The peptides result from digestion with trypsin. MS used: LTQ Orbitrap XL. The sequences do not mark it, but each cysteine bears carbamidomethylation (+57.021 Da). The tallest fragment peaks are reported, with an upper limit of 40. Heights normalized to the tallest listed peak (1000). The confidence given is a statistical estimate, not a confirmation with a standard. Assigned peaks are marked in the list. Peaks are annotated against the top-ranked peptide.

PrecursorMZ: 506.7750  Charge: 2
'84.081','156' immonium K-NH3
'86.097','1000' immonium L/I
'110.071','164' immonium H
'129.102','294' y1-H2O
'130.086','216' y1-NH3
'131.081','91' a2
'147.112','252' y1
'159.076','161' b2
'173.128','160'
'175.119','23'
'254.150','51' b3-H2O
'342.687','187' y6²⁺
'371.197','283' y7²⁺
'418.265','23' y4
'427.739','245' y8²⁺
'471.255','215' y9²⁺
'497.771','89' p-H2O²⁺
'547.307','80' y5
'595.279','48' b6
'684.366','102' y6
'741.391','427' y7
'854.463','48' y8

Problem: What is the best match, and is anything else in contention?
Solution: ASIGHEGTLK
Reliability: 99%
Alternatives: none

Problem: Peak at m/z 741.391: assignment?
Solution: The identity of the m/z 741.391 peak is y7: the last 7 residues (GHEGTLK), charge 1+.